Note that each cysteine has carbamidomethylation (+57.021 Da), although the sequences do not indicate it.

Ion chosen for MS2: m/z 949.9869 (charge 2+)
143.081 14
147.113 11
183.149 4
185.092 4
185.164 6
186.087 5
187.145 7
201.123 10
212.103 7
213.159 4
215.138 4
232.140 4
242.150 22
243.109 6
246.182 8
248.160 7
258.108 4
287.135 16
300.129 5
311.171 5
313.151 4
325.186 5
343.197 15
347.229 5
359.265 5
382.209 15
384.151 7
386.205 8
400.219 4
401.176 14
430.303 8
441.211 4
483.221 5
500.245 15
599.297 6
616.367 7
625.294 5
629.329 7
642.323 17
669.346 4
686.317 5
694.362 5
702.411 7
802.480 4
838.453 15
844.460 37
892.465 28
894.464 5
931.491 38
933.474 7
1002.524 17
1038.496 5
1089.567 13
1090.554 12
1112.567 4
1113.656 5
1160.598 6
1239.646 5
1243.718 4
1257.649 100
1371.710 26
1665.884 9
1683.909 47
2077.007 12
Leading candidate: [Carbamyl]-VVTGQNPASASPMGEAIVK - probable
Mods: carbamylation on the N-terminus
Formula: C80H135N23O28S
Mass error: +1.3 ppm
Matched intensity: 61%
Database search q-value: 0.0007
Interpreted peaks:
- y1, 147.113
- y2, 246.182
- y3, 359.265
- y4, 430.303
- y6, 616.367
- y8, 844.460
- y9, 931.491
- y10, 1002.524
- y11, 1089.567
- y12, 1160.598
- y13, 1257.649
- y13^2, 629.329
- b1, 143.081
- b2, 242.150
- b3, 343.197
- b4, 400.219
- b6, 642.323
- y13-18, 1239.646
- b3-18, 325.186
- b4-18, 382.209
- b6-17, 625.294
- internal SP, 185.092
- internal IV-28, 185.164
- internal GQ, 186.087
- internal VT, 201.123
- internal NP, 212.103
- internal IV, 213.159
- internal QN, 243.109
- internal GEA, 258.108
- internal TGQ, 287.135
- internal GQN, 300.129
- internal VTGQ, 386.205
- internal TGQN, 401.176

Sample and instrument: Species sampled: Nematostella vectensis. The digesting enzyme was trypsin. Instrument for these spectra: Q Exactive. Processing: isotope clusters collapsed and converted to charge 1; other peaks left as measured.